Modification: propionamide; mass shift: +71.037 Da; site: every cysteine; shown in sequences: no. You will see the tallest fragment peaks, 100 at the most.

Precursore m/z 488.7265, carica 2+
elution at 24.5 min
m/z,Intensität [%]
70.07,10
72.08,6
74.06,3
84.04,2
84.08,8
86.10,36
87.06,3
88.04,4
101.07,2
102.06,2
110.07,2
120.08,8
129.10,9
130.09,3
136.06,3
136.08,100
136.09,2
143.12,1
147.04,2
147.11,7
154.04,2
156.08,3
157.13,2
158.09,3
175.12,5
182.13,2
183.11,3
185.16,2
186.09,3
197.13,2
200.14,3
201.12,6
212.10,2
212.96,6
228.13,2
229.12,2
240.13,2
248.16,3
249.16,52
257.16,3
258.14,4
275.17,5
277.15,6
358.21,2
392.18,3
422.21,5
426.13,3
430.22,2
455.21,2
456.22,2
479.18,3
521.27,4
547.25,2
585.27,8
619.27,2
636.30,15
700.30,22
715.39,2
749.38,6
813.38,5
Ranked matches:
- YLDYM[Oxidation]QK | 99%
Modified residues: oxidation on M5; Formula: C44H65N9O14S; Theoretical neutral mass: 975.4372 Da; Share of listed intensity explained: 76%; Protein: Serine beta-lactamase-like protein LACTB, mitochondrial (LACTB, P83095); Measured neutral mass: 975.438 Da; Stretches of unproven order: none
What each peak is: {"147.11": "y1", "275.17": "y2", "422.21": "y3", "585.27": "y4", "700.30": "y5", "813.38": "y6", "277.15": "b2", "392.18": "b3", "129.10": "y1-H2O", "130.09": "y1-NH3", "257.16": "y2-H2O", "258.14": "y2-NH3", "358.21": "y3-CH4SO", "521.27": "y4-CH4SO", "636.30": "y5-CH4SO", "749.38": "y6-CH4SO", "249.16": "a2", "201.12": "internal LD-CO", "229.12": "internal LD", "426.13": "internal DYM[Oxidation]", "84.04": "Q-NH3 immonium", "84.08": "K-NH3 immonium", "86.10": "L/I immonium", "88.04": "D immonium", "101.07": "Q immonium", "136.08": "Y immonium"}

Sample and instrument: Organism: Bos taurus. Recorded for this sample: strain: German Holstein; material: kidney cortex and medulla; medium: total mixed ration, 15% crude protein. Proteolysis was carried out with trypsin. Measurements were performed with Q Exactive HF as the instrument.